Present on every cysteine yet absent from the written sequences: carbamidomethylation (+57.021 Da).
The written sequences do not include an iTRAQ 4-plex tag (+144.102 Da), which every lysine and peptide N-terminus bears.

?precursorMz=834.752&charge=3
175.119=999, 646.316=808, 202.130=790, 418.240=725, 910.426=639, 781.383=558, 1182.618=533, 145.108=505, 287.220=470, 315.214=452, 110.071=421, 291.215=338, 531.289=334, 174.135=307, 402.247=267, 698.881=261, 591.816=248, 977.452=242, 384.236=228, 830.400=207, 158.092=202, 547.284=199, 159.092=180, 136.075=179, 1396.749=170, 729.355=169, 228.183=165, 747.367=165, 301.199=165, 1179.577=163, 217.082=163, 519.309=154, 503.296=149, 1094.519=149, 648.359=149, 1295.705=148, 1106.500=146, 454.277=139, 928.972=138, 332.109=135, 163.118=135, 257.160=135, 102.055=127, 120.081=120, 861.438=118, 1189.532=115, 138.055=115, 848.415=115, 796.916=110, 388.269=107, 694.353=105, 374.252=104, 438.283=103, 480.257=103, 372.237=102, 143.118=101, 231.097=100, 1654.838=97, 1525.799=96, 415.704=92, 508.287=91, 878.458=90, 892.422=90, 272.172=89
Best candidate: GLSEDTTEETLKESFEGSVR (confidence 0.99)
Modified residues: only the fixed ones
Calculated monoisotopic mass: 2501.2377 Da
Explained intensity: 80%
Protein: Nucleolin (Ncl, P09405)
Position in protein: 575-594
Species: Mus musculus
Measured neutral mass: 2501.234 Da
Fragment annotation: [(175.12, "y1"), (418.24, "y4"), (547.28, "y5"), (694.35, "y6"), (781.38, "y7"), (910.43, "y8"), (1182.62, "y9"), (591.82, "y9++"), (1295.71, "y10"), (648.36, "y10++"), (1396.75, "y11"), (698.88, "y11++"), (1525.80, "y12"), (1654.84, "y13"), (928.97, "y15++"), (1094.52, "y18++"), (202.13, "b1"), (315.21, "b2"), (402.25, "b3"), (531.29, "b4"), (646.32, "b5"), (747.37, "b6"), (848.42, "b7"), (977.45, "b8"), (1106.50, "b9"), (796.92, "b12++"), (861.44, "b13++"), (158.09, "y1-NH3"), (257.16, "y2-NH3"), (892.42, "y8-H2O"), (384.24, "b3-H2O"), (729.36, "b6-H2O"), (830.40, "b7-H2O"), (1189.53, "b10-H2O"), (174.14, "a1"), (287.22, "a2"), (374.25, "a3"), (503.30, "a4"), (217.08, "SE internal"), (231.10, "TE internal"), (332.11, "SED internal"), (102.06, "immonium E"), (120.08, "immonium F"), (145.11, "whole tag")]

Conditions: Species of origin: Mus musculus. The proteins had been digested by trypsin. The data come from Q Exactive.